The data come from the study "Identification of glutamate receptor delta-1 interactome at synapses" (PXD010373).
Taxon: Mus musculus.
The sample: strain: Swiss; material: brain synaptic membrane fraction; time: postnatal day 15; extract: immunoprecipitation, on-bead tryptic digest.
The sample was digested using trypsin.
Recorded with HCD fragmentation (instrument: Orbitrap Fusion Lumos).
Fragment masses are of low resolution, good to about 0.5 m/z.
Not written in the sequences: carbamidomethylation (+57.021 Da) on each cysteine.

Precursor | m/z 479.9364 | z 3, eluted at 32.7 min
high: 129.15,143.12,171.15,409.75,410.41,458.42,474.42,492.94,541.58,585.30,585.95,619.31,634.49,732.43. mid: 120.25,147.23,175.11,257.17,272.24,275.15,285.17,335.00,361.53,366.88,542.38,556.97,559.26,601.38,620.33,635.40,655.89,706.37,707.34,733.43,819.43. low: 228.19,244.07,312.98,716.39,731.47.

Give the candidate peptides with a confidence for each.
- KDLTTFLESQKK 99%

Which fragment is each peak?
147.23  y1
244.07  b2
257.17  y2-18
275.15  y2
361.53  y9^3
366.88  y6^2
410.41  b7^2
541.58  y9^2
559.26  b5
601.38  y5-18
619.31  y5
620.33  y5 isotope
706.37  b6
707.34  b6 isotope
732.43  y6
733.43  y6 isotope
819.43  b7

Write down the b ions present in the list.
b2, b5, b6 and b7.